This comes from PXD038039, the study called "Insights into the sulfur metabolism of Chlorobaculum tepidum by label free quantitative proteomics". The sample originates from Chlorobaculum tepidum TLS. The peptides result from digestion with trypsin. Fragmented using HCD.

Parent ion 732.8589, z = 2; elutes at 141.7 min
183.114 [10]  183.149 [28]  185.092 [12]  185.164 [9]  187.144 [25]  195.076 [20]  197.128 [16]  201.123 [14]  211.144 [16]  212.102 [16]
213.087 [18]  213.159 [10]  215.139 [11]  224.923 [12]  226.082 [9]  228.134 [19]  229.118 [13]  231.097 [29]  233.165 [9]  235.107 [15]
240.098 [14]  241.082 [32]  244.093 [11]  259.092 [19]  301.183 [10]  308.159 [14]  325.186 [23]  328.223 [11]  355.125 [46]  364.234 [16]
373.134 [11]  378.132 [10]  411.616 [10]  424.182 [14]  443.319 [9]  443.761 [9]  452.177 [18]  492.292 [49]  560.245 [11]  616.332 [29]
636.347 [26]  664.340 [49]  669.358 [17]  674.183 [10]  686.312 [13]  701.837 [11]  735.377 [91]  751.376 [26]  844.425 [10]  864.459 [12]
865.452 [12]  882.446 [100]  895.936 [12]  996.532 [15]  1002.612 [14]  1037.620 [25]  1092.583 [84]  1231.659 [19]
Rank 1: EENPLFAGDLGFR
Conf.: confident, 99%
Also possible: -
Chemical formula: C66H97N17O21
Theoretical neutral mass: 1463.7045 Da
Precursor mass error: -0.9 ppm
Matched intensity: 54%
Bonds covered: 6 of 12
Organism: Chlorobaculum tepidum
Precursor neutral mass: 1463.703 Da
Residues the ladder does not order: P4-L5, G8-D9, L10-R13
Peak assignments: 183.149 (internal PL-CO); 201.123 (internal DL-CO); 211.144 (internal PL); 212.102 (internal NP); 226.082 (internal EN-H2O); 229.118 (internal DL); 231.097 (a2); 241.082 (b2-H2O); 244.093 (internal EN); 259.092 (b2); 325.186 (internal NPL); 355.125 (b3-H2O); 373.134 (b3); 452.177 (b4-H2O); 492.292 (y4); 664.340 (y6); 735.377 (y7); 882.446 (y8); 1092.583 (y10)